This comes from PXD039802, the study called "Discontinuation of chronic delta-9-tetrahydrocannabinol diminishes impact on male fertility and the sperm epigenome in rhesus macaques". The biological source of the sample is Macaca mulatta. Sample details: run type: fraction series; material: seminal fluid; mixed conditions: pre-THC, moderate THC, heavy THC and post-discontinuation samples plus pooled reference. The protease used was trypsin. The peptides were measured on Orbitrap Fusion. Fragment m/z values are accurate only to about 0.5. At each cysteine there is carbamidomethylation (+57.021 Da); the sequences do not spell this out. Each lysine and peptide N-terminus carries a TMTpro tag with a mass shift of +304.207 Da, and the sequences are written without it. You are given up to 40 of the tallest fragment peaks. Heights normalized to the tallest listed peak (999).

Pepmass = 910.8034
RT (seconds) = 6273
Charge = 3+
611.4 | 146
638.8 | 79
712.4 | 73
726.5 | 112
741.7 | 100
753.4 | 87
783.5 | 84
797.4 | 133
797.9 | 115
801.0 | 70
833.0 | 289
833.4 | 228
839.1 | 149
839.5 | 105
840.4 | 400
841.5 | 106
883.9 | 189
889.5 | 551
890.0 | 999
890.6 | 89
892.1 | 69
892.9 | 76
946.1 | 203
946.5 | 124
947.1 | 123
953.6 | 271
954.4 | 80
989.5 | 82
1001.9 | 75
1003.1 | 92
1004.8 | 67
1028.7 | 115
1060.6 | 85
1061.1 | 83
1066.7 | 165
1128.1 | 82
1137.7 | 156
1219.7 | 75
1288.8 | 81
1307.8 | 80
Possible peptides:
* WM[Oxidation]DLSEHGFGLALLNDCK | 98%
Molecular formula: C109[13C]14H190N26[15N]4O35S2
Error: +3.0 ppm
Explained intensity: 51%
Source protein: Alpha-mannosidase 2C1 (MAN2C1, I0FGW0)
Residues: 855-872
Species: Macaca mulatta
Precursor neutral mass: 2729.388 Da
Residues the ladder does not order: W1-D3, L4-H7, G10-L11, C17-K18
Fragment annotation: 611.4 -> y2+ | 638.8 -> b8++ | 712.4 -> b9++ | 726.5 -> y3+ | 753.4 -> b3+ | 797.4 -> b11++ | 833.0 -> b12++ | 840.4 -> y4+ | 841.5 -> y4+ iso1 | 889.5 -> y13++ or b13++ | 946.1 -> b14++ | 953.6 -> y5+ or b5+ | 989.5 -> y15++ | 1003.1 -> b15++ | 1060.6 -> b16++ | 1066.7 -> y6+ | 1137.7 -> y7+ | 1219.7 -> b7+ | 1307.8 -> y9+